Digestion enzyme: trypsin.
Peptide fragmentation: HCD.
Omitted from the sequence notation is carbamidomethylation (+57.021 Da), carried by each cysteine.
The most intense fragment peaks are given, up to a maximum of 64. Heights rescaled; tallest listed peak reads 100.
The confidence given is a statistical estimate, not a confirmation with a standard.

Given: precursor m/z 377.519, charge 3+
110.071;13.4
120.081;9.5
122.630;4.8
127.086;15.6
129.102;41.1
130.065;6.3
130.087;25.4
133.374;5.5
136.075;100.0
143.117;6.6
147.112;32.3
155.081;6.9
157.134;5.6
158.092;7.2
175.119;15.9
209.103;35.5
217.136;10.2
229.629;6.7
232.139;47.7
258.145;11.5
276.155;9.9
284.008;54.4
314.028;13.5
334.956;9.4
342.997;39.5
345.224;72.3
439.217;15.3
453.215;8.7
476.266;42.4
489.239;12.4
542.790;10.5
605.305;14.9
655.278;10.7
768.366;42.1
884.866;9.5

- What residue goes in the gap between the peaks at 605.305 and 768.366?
  Spacing 163.061 -> tyrosine (Y), residue mass 163.063.

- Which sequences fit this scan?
  GPAHYEMLGR (confidence 99%)

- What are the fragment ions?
  - 110.071: H immonium
- 127.086: a2
- 136.075: Y immonium
- 155.081: b2
- 158.092: y1-NH3
- 175.119: y1
- 209.103: internal AH
- 232.139: y2
- 345.224: y3
- 453.215: y7++
- 476.266: y4
- 605.305: y5
- 655.278: b6
- 768.366: y6

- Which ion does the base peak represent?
  Peak m/z 136.075 -> Y immonium: the immonium ion of tyrosine.